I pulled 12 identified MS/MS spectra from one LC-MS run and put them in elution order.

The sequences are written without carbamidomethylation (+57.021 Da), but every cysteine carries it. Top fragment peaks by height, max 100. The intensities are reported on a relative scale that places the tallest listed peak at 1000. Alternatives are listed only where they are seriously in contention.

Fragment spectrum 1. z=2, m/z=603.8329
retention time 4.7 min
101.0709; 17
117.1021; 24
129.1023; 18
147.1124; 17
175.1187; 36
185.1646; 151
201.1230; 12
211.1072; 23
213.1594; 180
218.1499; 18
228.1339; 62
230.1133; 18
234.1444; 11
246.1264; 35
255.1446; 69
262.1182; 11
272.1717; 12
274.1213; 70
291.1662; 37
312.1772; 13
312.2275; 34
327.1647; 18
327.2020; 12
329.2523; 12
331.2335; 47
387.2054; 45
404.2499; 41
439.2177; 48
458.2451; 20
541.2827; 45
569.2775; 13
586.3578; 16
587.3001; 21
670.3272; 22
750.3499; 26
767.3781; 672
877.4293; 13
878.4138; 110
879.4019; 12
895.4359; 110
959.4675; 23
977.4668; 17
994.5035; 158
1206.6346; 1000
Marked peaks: y6 = 767.3781; b2 = 213.1594; y8 = 994.5035; a2 = 185.1646; y7-NH3 = 878.4138; y7 = 895.4359; internal VQ = 228.1339; y7-H2O++ = 439.2177; y4 = 541.2827; y1 = 175.1187; b3 = 312.2275; y6-NH3 = 750.3499; y5 = 670.3272; internal TQ = 230.1133; Imm-Q = 101.0709; y2 = 312.1772; y7-H2O = 877.4293; internal VVQ = 327.2020
First choice: IVVQPETQHR 0.99

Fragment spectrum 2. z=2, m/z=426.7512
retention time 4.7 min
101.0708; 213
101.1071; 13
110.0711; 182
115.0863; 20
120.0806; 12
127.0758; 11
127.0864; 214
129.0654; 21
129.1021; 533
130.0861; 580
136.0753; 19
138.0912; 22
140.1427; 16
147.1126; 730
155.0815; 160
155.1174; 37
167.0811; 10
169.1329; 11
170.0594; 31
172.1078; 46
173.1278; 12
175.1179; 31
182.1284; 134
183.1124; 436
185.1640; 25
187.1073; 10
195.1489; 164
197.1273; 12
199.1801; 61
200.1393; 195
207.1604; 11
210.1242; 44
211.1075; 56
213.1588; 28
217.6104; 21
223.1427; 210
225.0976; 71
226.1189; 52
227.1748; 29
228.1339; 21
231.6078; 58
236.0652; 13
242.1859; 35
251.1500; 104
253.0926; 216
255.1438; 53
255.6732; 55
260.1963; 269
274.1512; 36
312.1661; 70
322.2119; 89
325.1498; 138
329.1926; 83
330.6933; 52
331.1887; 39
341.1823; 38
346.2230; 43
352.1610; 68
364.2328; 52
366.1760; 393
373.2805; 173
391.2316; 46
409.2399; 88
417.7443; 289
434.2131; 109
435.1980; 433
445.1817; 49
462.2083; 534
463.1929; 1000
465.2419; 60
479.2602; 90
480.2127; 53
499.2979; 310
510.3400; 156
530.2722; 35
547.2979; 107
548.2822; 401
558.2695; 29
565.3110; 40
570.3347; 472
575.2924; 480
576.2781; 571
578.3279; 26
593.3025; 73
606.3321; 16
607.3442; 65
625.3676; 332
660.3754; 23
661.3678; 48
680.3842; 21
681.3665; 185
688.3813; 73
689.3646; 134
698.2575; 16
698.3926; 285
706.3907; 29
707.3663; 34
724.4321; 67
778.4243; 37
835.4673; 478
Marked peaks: b4-NH3 = 463.1929; y1 = 147.1126; y1-NH3 = 130.0861; b5-NH3 = 576.2781; b4-H2O = 462.2083; y1-H2O = 129.1021; b5-H2O = 575.2924; internal DHL = 366.1760; y5 = 625.3676; precursor-H2O++ = 417.7443; y2 = 260.1963; internal DH = 253.0926; a1 = 101.0708; a2 = 200.1393; Imm-H = 110.0711; y3 = 373.2805; y4 = 510.3400; b3-H2O = 325.1498; b6-NH3 = 689.3646; internal HL = 251.1500; internal DHLI = 479.2602; b5 = 593.3025; b6-H2O = 688.3813; internal DH-CO = 225.0976; internal VDH = 352.1610; y6 = 724.4321; internal LI-CO = 199.1801; internal VDHL = 465.2419; b4-H2O++ = 231.6078; b2-NH3 = 211.1075; y4++ = 255.6732; internal HLI = 364.2328; b2-H2O = 210.1242; a5 = 565.3110; y2-H2O = 242.1859; b6 = 706.3907; internal LI = 227.1748; b2 = 228.1339; Imm-K = 101.1071
First choice: QVDHLIK 0.99

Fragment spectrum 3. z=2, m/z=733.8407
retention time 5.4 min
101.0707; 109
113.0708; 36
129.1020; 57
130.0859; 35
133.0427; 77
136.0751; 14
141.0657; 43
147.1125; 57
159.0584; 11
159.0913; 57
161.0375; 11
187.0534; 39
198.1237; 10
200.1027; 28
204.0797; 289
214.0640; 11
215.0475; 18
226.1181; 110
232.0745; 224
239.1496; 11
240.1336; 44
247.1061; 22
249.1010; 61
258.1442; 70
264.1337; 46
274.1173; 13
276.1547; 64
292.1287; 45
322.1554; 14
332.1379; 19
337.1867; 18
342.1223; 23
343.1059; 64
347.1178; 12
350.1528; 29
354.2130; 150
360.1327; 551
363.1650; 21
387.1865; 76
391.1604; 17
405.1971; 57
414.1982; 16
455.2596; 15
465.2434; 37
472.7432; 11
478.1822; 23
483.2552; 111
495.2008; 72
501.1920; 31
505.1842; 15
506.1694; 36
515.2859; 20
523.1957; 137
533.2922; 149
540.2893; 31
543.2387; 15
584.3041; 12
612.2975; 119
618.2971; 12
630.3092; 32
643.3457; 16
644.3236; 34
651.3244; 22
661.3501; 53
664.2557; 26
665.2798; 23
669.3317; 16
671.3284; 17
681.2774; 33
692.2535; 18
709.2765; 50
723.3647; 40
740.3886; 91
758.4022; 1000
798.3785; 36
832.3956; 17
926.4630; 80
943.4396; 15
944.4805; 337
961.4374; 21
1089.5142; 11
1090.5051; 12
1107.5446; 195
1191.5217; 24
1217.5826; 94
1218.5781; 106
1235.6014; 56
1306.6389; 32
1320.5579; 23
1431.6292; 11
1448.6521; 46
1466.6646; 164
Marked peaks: y6 = 758.4022; b3 = 360.1327; y7 = 944.4805; a2 = 204.0797; b2 = 232.0745; y8 = 1107.5446; precursor = 1466.6646; internal PQK = 354.2130; y4 = 533.2922; b4 = 523.1957; internal PQKEE = 612.2975; internal PQKE = 483.2552; internal PQ = 226.1181; Imm-Q = 101.0707; y9-NH3 = 1218.5781; y9-H2O = 1217.5826; y6-H2O = 740.3886; y7-H2O = 926.4630; a1 = 133.0427; y3-H2O = 387.1865; a4 = 495.2008; y2-H2O = 258.1442; y2 = 276.1547; b3-NH3 = 343.1059; y1-H2O = 129.1020; Imm-W = 159.0913; y3 = 405.1971; y1 = 147.1125; y9 = 1235.6014; y5 = 661.3501; b5 = 709.2765; internal QY-CO = 264.1337; internal QY = 292.1287; b4-NH3 = 506.1694; y1-NH3 = 130.0859; y5-NH3 = 644.3236; a5 = 681.2774; y10 = 1306.6389; internal WPQK = 540.2893; internal AQ = 200.1027; b9 = 1191.5217; b3-H2O = 342.1223; b10 = 1320.5579; internal AQY = 363.1650; y4-H2O = 515.2859; a3 = 332.1379; b5-NH3 = 692.2535; y5-H2O = 643.3457; b4-H2O = 505.1842; Imm-Y = 136.0751; b2-H2O = 214.0640; y7++ = 472.7432; internal PQ-CO = 198.1237
First choice: CAQYWPQKEEK 0.99

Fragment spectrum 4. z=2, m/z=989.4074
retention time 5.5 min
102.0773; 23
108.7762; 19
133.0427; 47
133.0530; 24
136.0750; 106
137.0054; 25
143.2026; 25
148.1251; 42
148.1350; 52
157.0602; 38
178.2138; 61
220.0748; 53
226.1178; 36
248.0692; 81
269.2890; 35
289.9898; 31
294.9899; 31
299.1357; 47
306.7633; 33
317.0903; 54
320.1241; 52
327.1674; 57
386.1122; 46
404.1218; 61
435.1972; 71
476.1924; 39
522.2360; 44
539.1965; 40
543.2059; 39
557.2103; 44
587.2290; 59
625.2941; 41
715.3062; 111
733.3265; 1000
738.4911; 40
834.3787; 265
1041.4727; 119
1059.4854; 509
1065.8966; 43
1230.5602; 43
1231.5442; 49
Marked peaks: y7 = 733.3265; y10 = 1059.4854; y8 = 834.3787; y10-H2O = 1041.4727; y7-H2O = 715.3062; Imm-Y = 136.0750; b2 = 248.0692; y3 = 435.1972; b4-H2O = 404.1218; internal PQT = 327.1674; b3-H2O = 317.0903; a2 = 220.0748; a1 = 133.0427; internal PGGS = 299.1357; y4 = 522.2360; y12 = 1230.5602; internal PQ = 226.1178
First choice: CSSSYYGNPQTPGGSCQK 0.90

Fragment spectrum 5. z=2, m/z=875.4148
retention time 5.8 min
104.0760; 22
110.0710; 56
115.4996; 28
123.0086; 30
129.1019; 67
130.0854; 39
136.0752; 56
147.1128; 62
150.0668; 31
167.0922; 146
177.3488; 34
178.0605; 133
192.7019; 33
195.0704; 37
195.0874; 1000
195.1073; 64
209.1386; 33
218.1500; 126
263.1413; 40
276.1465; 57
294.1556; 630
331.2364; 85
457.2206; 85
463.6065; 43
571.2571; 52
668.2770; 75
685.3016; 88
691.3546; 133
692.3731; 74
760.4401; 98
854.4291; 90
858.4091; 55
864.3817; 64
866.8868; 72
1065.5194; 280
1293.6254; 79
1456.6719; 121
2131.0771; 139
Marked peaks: b2 = 195.0874; b3 = 294.1556; y10 = 1065.5194; a2 = 167.0922; y7 = 691.3546; y2 = 218.1500; y13 = 1456.6719; y8 = 854.4291; b6 = 685.3016; y3 = 331.2364; b4 = 457.2206; y12 = 1293.6254; b6-NH3 = 668.2770; precursor-NH3++ = 866.8868; y1-H2O = 129.1019; y1 = 147.1128; b3-H2O = 276.1465; Imm-Y = 136.0752; Imm-H = 110.0710; b5 = 571.2571; internal VY = 263.1413; y1-NH3 = 130.0854
First choice: GHVYNNPNYGSSELAK 0.99

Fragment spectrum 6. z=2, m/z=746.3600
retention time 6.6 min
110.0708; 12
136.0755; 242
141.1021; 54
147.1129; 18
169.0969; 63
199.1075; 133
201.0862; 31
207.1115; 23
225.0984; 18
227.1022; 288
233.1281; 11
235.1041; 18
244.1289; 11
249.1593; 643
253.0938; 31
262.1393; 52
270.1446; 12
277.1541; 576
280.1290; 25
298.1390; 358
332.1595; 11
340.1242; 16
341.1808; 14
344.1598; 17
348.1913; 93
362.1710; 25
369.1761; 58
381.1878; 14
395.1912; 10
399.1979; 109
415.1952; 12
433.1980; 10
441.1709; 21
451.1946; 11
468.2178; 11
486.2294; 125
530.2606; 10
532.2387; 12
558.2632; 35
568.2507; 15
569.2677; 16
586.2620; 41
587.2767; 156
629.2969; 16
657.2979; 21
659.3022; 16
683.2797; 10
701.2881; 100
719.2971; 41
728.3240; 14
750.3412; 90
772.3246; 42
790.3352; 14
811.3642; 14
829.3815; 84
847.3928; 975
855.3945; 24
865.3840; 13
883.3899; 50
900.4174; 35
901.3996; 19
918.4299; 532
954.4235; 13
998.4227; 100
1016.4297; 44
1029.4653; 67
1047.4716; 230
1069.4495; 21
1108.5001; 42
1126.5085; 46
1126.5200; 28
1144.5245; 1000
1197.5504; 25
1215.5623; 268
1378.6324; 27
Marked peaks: y10 = 1144.5245; y7 = 847.3928; a2 = 249.1593; b2 = 277.1541; y8 = 918.4299; internal APE = 298.1390; internal PE = 227.1022; y11 = 1215.5623; Imm-Y = 136.0755; y9 = 1047.4716; y5 = 587.2767; internal PE-CO = 199.1075; y4 = 486.2294; y3 = 399.1979; internal PYTSHD = 701.2881; b3 = 348.1913; y6 = 750.3412; y7-H2O = 829.3815; y9-H2O = 1029.4653; internal AP = 169.0969; internal APEA = 369.1761; internal AP-CO = 141.1021; y2 = 262.1393; internal PYTSH = 586.2620; y8-H2O = 900.4174; internal HD = 253.0938; internal EA = 201.0862; y10-H2O = 1126.5200; y12 = 1378.6324; y11-H2O = 1197.5504; internal PYT = 362.1710; internal APE-H2O = 280.1290; internal TSHD = 441.1709; y8-NH3 = 901.3996; y1 = 147.1129; internal SH = 225.0984; internal PYT-H2O = 344.1598; y5-H2O = 569.2677; internal SHD = 340.1242; internal PEAPYT = 659.3022; y3-H2O = 381.1878; y7-H2O++ = 415.1952; Imm-H = 110.0708; y2-H2O = 244.1289; y4-H2O = 468.2178; internal YAP = 332.1595; internal PEAP = 395.1912
First choice: IYAPEAPYTSHDK 0.99

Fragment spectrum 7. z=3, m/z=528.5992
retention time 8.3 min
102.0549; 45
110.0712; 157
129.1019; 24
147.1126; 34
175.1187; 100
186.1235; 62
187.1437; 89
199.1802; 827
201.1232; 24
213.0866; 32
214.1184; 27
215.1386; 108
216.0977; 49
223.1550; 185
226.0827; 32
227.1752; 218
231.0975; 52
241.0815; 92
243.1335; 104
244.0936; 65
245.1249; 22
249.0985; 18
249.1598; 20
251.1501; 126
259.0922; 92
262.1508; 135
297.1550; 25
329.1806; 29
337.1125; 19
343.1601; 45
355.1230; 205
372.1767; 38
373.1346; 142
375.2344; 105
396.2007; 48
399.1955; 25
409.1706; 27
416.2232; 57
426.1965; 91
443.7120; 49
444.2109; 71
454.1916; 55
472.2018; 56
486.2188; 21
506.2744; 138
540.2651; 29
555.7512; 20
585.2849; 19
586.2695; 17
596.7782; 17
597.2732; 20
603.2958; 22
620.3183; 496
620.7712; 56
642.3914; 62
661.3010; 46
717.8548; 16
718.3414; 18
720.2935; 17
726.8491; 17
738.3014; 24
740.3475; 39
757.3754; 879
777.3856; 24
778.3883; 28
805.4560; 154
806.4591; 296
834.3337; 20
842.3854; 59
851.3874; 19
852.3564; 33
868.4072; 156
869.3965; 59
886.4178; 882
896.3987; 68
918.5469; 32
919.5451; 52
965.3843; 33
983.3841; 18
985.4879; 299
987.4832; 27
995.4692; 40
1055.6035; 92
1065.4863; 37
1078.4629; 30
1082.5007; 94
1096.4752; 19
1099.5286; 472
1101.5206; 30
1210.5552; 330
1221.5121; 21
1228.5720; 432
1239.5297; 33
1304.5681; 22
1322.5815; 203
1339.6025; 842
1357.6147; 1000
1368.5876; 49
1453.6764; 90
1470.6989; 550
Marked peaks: y11 = 1357.6147; y7 = 886.4178; y6 = 757.3754; y11-H2O = 1339.6025; a2 = 199.1802; y12 = 1470.6989; y5 = 620.3183; y9 = 1099.5286; y10 = 1228.5720; y10-H2O = 1210.5552; y8 = 985.4879; b2 = 227.1752; internal EEN-H2O = 355.1230; Imm-H = 110.0712; y7-H2O = 868.4072; internal EEN = 373.1346; y4 = 506.2744; y2 = 262.1508; internal LE-CO = 215.1386; y3 = 375.2344; internal LE = 243.1335; y1 = 175.1187; y9-NH3 = 1082.5007; internal EE = 259.0922; internal EE-H2O = 241.0815; y12-NH3 = 1453.6764; internal EN = 244.0936; internal NV-CO = 186.1235; y7-NH3 = 869.3965; internal EENV = 472.2018; internal EE-CO = 231.0975; y7++ = 443.7120; internal EN-CO = 216.0977; Imm-E = 102.0549; internal ENV = 343.1601; y6-NH3 = 740.3475; internal LEE = 372.1767; internal EN-H2O = 226.0827; internal NV = 214.1184; internal IS = 201.1232; y2-NH3 = 245.1249; y5-NH3 = 603.2958; internal LEEN = 486.2188; y12-H2O++ = 726.8491
First choice: LLEENVEHNMISR 0.99

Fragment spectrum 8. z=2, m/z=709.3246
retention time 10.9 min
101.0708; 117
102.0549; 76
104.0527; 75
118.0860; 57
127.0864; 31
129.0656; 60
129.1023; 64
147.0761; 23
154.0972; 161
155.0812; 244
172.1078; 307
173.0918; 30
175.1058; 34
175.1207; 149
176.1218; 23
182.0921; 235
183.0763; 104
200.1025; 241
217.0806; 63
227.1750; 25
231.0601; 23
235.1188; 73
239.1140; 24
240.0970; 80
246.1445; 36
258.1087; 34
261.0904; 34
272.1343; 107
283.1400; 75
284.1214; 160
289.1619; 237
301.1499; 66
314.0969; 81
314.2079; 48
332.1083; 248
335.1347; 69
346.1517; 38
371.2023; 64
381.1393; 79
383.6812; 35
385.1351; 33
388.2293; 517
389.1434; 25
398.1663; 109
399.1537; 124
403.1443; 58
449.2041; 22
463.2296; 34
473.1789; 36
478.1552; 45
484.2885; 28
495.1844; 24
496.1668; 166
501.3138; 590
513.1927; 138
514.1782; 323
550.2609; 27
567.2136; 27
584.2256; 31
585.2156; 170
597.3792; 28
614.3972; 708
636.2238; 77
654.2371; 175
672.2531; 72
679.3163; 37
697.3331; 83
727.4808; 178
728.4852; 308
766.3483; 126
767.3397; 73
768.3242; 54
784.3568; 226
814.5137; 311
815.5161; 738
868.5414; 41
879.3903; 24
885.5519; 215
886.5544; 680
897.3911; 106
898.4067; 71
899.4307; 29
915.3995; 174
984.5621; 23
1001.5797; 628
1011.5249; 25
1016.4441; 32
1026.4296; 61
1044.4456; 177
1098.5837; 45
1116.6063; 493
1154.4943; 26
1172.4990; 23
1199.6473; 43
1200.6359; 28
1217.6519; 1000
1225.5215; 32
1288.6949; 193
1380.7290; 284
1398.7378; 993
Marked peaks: b7 = 784.3568; b9 = 1044.4456; b8 = 915.3995; b7-H2O = 766.3483; Imm-Q = 101.0708; b8-H2O = 897.3911; b6 = 697.3331; Imm-E = 102.0549; Imm-M = 104.0527; b2 = 235.1188; b9-H2O = 1026.4296; y1 = 118.0860; b3-H2O = 346.1517; b6-H2O = 679.3163; y3 = 246.1445; b7-H2O++ = 383.6812; y2 = 175.1058; b4 = 463.2296; a9 = 1016.4441; b11-H2O = 1225.5215; b5 = 550.2609; b10-H2O = 1154.4943; b10 = 1172.4990; b8-H2O++ = 449.2041
First choice: HPEVSFSMEQAGV 0.90

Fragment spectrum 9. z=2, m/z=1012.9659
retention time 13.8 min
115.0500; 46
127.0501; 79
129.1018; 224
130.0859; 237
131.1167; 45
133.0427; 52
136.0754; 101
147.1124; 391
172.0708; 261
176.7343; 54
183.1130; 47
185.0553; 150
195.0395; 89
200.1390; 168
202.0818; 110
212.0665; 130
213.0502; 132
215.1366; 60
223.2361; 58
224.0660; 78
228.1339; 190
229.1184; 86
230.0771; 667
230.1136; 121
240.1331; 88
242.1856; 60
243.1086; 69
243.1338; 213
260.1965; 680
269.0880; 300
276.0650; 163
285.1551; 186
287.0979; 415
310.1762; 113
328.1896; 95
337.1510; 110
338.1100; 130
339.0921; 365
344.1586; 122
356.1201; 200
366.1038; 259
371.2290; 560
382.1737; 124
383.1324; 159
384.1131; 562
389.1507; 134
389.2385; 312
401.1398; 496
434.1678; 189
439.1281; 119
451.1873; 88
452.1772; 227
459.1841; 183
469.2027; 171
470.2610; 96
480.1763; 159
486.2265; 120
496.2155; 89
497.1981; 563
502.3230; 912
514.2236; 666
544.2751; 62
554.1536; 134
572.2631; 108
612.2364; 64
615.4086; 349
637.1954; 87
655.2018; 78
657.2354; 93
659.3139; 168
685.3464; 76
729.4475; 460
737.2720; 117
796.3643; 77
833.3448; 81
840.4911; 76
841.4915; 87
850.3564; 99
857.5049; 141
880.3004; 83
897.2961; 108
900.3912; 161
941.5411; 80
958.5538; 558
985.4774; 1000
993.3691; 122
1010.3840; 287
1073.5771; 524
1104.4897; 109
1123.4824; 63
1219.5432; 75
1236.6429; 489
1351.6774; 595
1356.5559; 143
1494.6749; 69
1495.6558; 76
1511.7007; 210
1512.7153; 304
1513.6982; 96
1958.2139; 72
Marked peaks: y4 = 502.3230; y2 = 260.1965; b2 = 230.0771; b5 = 514.2236; y11 = 1351.6774; b5-NH3 = 497.1981; b4-NH3 = 384.1131; y3-H2O = 371.2290; y8 = 958.5538; y9 = 1073.5771; b4 = 401.1398; y10 = 1236.6429; y6 = 729.4475; b3 = 287.0979; y1 = 147.1124; y5 = 615.4086; y3 = 389.2385; y12 M+1 = 1512.7153; b3-H2O = 269.0880; internal NG = 172.0708; y1-NH3 = 130.0859; y1-H2O = 129.1018; internal LE = 243.1338; y12 = 1511.7007; internal NL = 228.1339; internal GNL = 285.1551; internal DTQN = 459.1841; internal NL-CO = 200.1390; internal CD = 276.0650; b4-H2O = 383.1324; y7 = 857.5049; internal CDYD = 554.1536; internal LCD = 389.1507; b2-NH3 = 213.0502; b2-H2O = 212.0665; internal TQN = 344.1586; internal TQ = 230.1136; a5 = 486.2265; internal CDY = 439.1281; a2 = 202.0818; Imm-Y = 136.0754; internal NILE = 470.2610; b5-H2O = 496.2155; y12-NH3 = 1494.6749; internal QN = 243.1086; y2-H2O = 242.1856; internal LE-CO = 215.1366; Imm-C(cam) = 133.0427
First choice: DNGNLCDYDTQNILELK 0.99

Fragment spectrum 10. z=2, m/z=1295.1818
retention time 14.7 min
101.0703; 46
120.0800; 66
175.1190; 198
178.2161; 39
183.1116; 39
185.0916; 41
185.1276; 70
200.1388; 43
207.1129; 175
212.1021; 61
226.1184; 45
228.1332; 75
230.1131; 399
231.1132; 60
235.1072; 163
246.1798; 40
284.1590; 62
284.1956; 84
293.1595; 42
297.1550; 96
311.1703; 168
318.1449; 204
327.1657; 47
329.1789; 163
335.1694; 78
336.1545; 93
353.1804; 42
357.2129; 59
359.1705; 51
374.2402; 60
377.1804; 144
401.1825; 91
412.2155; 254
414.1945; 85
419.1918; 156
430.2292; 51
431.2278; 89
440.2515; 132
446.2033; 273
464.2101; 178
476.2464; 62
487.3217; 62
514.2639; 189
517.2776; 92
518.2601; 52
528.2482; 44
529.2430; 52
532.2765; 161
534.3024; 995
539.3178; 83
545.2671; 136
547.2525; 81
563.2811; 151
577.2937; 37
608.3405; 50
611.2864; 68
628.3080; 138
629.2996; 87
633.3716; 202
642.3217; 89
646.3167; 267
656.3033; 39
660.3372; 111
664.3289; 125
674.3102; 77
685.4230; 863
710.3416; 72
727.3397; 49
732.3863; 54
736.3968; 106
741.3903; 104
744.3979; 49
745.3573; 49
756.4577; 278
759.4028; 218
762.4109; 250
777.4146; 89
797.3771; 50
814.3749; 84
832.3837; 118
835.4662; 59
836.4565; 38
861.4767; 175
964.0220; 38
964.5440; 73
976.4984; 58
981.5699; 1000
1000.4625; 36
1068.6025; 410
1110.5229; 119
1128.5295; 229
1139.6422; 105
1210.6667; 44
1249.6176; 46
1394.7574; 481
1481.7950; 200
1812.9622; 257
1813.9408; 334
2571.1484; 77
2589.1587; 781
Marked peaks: y9 = 981.5699; y6 = 685.4230; y14 = 1394.7574; y10 = 1068.6025; internal TQ = 230.1131; y7 = 756.4577; b4-H2O = 446.2033; b6-H2O = 646.3167; y18 = 1812.9622; b7-H2O = 759.4028; b3-H2O = 318.1449; y15 = 1481.7950; b4 = 464.2101; a2 = 207.1129; internal TQV-H2O = 311.1703; b2 = 235.1072; internal TQV = 329.1789; internal PSFS = 419.1918; b5 = 563.2811; internal FTQ = 377.1804; b5-H2O = 545.2671; internal PTLQ = 440.2515; b6 = 664.3289; y11 = 1139.6422; y15++ = 741.3903; internal PQA = 297.1550; b3 = 336.1545; b7 = 777.4146; internal PSAAS = 414.1945; internal PTLQV = 539.3178; internal QV = 228.1332; y9-NH3 = 964.5440; Imm-F = 120.0800; internal FTQV = 476.2464; y4 = 487.3217; internal TQ-H2O = 212.1021; y3 = 374.2402; y3-NH3 = 357.2129; y15-H2O++ = 732.3863; internal TQVT = 430.2292; internal FTQ-H2O = 359.1705; internal PQAPTL = 608.3405; internal PSAA = 327.1657; Imm-Q = 101.0703; internal PQ = 226.1184; y12 = 1210.6667; internal QV-CO = 200.1388; internal PS = 185.0916; y2 = 246.1798
First choice: SFTQVTLPSFSPSAASPQAPTLQVK 0.99

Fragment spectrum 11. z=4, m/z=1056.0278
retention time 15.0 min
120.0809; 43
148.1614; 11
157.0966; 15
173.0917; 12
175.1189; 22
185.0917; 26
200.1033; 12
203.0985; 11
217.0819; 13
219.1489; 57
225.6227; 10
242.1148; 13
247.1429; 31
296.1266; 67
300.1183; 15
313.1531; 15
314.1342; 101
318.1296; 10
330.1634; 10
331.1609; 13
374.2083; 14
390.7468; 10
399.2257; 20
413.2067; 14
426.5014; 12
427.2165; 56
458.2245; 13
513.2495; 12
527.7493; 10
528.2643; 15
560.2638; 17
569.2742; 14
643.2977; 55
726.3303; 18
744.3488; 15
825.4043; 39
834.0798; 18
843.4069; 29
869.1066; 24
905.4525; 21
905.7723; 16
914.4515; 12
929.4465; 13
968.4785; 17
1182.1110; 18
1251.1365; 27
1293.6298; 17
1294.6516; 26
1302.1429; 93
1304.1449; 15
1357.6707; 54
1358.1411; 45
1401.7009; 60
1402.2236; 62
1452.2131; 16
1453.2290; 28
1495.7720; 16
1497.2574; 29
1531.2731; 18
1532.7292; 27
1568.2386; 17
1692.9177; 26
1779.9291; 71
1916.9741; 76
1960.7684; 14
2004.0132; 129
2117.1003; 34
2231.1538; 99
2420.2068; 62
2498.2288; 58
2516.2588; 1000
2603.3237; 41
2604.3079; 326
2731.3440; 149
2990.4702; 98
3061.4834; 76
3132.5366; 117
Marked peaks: y23 = 2516.2588; y25 = 2731.3440; y18 = 2004.0132; y30 = 3132.5366; internal PSE = 314.1342; y20 = 2231.1538; y28 = 2990.4702; y24++ = 1302.1429; y17 = 1916.9741; y29 = 3061.4834; y16 = 1779.9291; y26++ = 1401.7009; y23-H2O = 2498.2288; a2 = 219.1489; internal PSEI = 427.2165; y25-NH3++ = 1357.6707; Imm-F = 120.0809; y24 = 2603.3237; y19 = 2117.1003; b2 = 247.1429; y15 = 1692.9177; internal PS = 185.0917; y1 = 175.1189; y29++ = 1531.2731; y24-NH3++ = 1293.6298; b5 = 560.2638; y27+++ = 968.4785; y27++ = 1452.2131; internal TDT-H2O = 300.1183; internal PSEIT = 528.2643; internal PS-CO = 157.0966; internal SE = 217.0819; internal SPG = 242.1148; internal AAST = 331.1609; internal AQ = 200.1033; internal PGMNL = 513.2495; internal TA = 173.0917; internal SEI = 330.1634; internal TDT = 318.1296
First choice: VFPSEITDTVAASTAQSPGMNLSHSASSLSLQQAFSELRR 0.90

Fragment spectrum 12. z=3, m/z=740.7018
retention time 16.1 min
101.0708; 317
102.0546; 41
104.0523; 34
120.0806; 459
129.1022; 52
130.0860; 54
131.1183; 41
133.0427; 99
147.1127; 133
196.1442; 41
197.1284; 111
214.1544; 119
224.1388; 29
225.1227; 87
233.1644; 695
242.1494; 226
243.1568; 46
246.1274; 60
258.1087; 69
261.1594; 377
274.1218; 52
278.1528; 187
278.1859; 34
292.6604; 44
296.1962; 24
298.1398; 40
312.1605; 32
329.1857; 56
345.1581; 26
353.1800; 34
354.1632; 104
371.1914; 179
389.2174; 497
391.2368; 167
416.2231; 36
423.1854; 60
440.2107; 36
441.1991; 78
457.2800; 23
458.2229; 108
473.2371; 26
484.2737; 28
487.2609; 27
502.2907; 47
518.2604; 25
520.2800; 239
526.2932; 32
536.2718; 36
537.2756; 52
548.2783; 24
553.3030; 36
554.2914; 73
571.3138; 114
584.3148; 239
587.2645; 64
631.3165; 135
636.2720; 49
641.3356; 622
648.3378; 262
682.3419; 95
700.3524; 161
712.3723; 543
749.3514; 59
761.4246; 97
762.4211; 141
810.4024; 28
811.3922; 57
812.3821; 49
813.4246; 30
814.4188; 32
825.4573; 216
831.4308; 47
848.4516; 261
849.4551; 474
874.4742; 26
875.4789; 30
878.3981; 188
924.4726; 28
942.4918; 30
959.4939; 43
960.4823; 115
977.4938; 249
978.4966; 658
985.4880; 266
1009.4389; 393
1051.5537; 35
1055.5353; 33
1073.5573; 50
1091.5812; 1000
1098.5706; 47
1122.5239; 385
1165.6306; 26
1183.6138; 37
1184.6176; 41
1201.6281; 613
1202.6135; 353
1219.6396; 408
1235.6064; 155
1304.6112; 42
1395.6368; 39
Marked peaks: y7 = 641.3356; y8 = 712.3723; b10 = 1009.4389; b11 = 1122.5239; y10 = 985.4880; y6 = 584.3148; internal LAG = 242.1494; y9 = 825.4573; b9 = 878.3981; b12 = 1235.6064; Imm-C(cam) = 133.0427; b8 = 749.3514; b7 = 636.2720; y11 = 1098.5706; y6++ = 292.6604; Imm-E = 102.0546; b13 = 1395.6368; y4 = 416.2231; Imm-M = 104.0523; y5 = 487.2609; internal CLA = 345.1581; internal PHALE = 548.2783
First choice: DAGSPHALEMLLCLAGPASGPR 0.99

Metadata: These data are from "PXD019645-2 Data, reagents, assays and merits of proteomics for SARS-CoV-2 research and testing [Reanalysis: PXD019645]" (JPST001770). Protease for the digest: trypsin. Data were collected on Orbitrap Fusion Lumos.